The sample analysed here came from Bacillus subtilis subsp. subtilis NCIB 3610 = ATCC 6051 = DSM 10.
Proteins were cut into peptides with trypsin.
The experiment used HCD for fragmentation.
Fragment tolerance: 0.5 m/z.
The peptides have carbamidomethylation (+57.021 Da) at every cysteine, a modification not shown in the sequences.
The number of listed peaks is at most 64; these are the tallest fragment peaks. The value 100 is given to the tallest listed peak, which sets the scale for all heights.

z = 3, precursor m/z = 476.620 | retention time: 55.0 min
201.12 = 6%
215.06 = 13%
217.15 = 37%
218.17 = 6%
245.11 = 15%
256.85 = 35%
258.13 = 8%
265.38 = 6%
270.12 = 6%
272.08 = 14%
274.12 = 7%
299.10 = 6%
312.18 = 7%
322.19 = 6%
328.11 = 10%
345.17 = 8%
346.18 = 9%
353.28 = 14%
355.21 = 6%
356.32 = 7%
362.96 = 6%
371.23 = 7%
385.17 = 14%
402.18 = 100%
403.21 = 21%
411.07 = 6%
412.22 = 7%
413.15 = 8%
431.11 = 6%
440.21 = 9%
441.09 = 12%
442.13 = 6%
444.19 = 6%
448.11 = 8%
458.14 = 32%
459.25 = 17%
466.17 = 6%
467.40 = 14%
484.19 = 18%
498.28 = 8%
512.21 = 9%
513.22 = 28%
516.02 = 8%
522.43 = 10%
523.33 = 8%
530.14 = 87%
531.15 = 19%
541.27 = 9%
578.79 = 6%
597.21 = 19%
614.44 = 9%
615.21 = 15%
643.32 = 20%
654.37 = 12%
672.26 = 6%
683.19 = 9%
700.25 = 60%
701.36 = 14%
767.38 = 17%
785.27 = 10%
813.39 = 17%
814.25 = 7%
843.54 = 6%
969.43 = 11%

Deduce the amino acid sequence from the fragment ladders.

The precursor appears at m/z 476.620 with charge 3+; its neutral mass is 1426.838 Da.

Series: y; read from: C-terminus; start: water plus a proton (19.018):
y2 274.12: +255.10 = tentatively R + V, order unknown
y3 345.17: +71.05 = A
y4 402.18: +57.01 = G
y5 530.14: +127.96 = K/Q
y6 643.32: +113.18 = L/I
y7 700.25: +56.93 = G
y8 813.39: +113.14 = L/I
y 969.43: +156.04 = tentatively R, or G + V, order unknown
MH+ exceeds the last y ion by 458.42, corresponding to an unread stretch

b series, N-terminal end first, starting from the mass of a proton (1.007):
b2 245.11: +244.10 = tentatively D + E, or F + P, or L/I + M, or M(+15.99) + P, order unknown
b3 346.18: +101.07 = T
b5 516.02: +169.84 = tentatively A + V, or G + L/I, order unknown
b6 615.21: +99.19 = V
b8 785.27: +170.06 = tentatively A + V, or G + L/I, order unknown

The complement of y 969.43 lies 113.24 from b 346.18: L/I
The complement of y 969.43 lies 56.60 from b 516.02: G

Partial sequence: <244.10>TLGVLGL(K/Q)GA<255.10>. Each L may be isoleucine.

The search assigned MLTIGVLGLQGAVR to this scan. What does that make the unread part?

244.10 Da is ML, whose residues add up to 244.125.
255.10 Da is VR, whose residues add up to 255.170.
Total: 1426.833 Da calculated, 1426.838 Da from the precursor.

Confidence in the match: 99%
Peaks accounted for:
- 217.15: a2
- 245.11: b2
- 274.12: y2
- 322.19: y6(2+)
- 328.11: b3-H2O or y3-NH3
- 345.17: y3
- 346.18: b3
- 385.17: y4-NH3
- 402.18: y4
- 403.21: y4 13C
- 498.28: b5-H2O
- 512.21: y5-H2O
- 513.22: y5-NH3
- 516.02: b5
- 530.14: y5
- 531.15: y5 13C
- 597.21: b6-H2O
- 615.21: b6
- 643.32: y6
- 700.25: y7
- 701.36: y7 13C
- 767.38: b8-H2O
- 785.27: b8
- 813.39: y8
- 814.25: y8 13C
- 969.43: y10